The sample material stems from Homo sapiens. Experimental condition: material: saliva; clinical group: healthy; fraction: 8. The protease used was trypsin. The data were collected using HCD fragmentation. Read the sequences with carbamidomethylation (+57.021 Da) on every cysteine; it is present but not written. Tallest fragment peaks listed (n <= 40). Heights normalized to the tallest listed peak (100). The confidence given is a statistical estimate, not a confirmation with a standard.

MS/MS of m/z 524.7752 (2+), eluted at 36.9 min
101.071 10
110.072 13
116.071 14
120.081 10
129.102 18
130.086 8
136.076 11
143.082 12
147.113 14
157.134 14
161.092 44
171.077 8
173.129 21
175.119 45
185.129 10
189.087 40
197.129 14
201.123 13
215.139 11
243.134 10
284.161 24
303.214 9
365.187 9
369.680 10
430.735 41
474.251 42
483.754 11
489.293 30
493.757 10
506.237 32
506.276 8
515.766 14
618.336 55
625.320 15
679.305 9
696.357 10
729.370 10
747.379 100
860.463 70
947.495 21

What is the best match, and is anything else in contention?
TSLEEWKR
Reliability: 0.99

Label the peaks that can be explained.
a2+ = 161.092, b2-H2O+ = 171.077, SL-CO internal = 173.129, y1+ = 175.119, b2+ = 189.087, SL internal = 201.123, LE-CO internal = 215.139, LE internal = 243.134, b3-H2O+ = 284.161, y2+ = 303.214, y5-H2O++ = 365.187, y6++ = 430.735, y7++ = 474.251, y3+ = 489.293, precursor-H2O++ = 515.766, y4+ = 618.336, y5-H2O+ = 729.370, y5+ = 747.379, y6+ = 860.463, y7+ = 947.495

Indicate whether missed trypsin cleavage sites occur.
The count is 1, after K7.